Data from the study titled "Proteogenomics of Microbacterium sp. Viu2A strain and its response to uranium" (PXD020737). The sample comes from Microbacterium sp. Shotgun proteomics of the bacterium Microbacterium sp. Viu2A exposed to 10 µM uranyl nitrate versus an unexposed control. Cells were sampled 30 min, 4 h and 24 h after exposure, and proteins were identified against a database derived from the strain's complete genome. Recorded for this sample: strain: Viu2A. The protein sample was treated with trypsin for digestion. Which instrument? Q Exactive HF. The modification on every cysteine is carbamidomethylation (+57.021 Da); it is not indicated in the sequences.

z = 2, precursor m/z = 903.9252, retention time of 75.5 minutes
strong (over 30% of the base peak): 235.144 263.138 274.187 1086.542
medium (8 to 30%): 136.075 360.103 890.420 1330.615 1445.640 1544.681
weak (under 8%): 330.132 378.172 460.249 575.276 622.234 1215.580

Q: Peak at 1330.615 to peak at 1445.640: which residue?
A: The gap equals 115.025 and corresponds to aspartate (D), which has a residue mass of 115.027.

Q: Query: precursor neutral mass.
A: Neutral mass: 1805.836 Da; formula: (m/z − 1.00728) × 2.

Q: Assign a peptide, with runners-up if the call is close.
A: VYVDDEPVSLDDADVR (confidence 99%)

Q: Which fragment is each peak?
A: 136.08 = immonium Y | 235.14 = a2 | 263.14 = b2 | 274.19 = y2 | 330.13 = int VDD | 360.10 = int DDE | 460.25 = y4 | 575.28 = y5 | 890.42 = y8 | 1086.54 = y10 | 1215.58 = y11 | 1330.62 = y12 | 1445.64 = y13 | 1544.68 = y14